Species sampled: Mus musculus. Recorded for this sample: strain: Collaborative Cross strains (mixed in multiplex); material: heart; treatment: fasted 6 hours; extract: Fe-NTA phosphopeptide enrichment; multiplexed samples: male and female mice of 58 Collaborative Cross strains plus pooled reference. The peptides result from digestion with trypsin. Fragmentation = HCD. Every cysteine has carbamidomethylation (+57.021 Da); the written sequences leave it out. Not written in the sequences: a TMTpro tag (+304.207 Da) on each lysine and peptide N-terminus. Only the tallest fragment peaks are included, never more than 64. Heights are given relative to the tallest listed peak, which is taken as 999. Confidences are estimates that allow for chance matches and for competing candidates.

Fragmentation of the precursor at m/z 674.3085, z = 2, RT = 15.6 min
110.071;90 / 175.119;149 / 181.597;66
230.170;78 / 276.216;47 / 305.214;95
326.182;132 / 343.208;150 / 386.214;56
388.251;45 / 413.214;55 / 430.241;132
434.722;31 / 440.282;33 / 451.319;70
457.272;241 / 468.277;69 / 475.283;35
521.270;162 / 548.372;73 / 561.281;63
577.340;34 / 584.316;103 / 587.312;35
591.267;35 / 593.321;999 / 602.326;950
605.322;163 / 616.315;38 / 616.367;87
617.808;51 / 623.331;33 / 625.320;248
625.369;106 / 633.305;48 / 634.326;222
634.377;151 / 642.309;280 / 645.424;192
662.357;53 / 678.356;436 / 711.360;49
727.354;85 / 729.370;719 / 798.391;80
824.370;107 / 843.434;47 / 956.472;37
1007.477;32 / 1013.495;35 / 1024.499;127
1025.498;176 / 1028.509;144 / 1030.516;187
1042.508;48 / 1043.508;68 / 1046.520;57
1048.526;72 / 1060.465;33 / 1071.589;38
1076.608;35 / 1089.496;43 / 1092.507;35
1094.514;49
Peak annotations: y1 = 175.119 | y3 = 343.208 | y4 = 430.241 | y5 = 561.281 | y7 = 729.370 | y3-NH3 = 326.182 | y4-NH3 = 413.214 | y7-H2O = 711.360 | y8-H3PO4 = 798.391 | b2-H3PO4 = 521.270 | prec-H3PO4^2 = 625.320 | prec-CH4SO^2 = 642.309 | cleaved tag = 305.214
Possible peptides:
  M[Oxidation]S[Phospho]PAMSPAR, probability 0.99
PTMs: oxidation on M1 and phosphorylation on S2 | Calculated mass: 1346.6048 Da | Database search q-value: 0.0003 | Species: Mus musculus | Measured neutral mass: 1346.602 Da